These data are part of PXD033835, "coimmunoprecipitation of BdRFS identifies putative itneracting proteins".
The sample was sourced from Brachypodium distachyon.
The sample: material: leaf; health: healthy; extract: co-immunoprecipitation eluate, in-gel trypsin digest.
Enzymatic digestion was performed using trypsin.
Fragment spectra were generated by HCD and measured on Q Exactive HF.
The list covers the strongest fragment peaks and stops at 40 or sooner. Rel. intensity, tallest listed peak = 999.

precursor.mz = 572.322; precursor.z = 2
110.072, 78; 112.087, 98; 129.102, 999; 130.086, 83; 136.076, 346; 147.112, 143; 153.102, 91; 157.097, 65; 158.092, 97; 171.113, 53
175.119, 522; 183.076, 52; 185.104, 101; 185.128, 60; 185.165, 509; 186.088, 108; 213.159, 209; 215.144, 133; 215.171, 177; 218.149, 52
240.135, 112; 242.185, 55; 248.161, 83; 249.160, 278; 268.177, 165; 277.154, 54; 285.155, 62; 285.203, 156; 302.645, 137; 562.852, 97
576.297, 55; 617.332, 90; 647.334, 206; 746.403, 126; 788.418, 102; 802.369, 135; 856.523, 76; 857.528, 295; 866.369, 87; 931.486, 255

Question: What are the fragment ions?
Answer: [(147.112, "y1"), (218.149, "y2"), (576.297, "y5"), (647.334, "y6"), (746.403, "y7"), (931.486, "y9"), (213.159, "b2"), (129.102, "y1-H2O"), (130.086, "y1-NH3"), (185.165, "a2"), (242.185, "a3"), (285.155, "int. VGQ")]

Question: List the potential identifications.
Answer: LVGQVATEQAK
How sure: 0.99
Alternatives: none found

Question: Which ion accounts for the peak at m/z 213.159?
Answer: The annotation at m/z 213.159 is b2, which stands for the first 2 residues (LV), charge 1+.

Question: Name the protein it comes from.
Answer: PWWP domain-containing protein (LOC100832128, A0A0Q3G3K7), residues 919 to 929.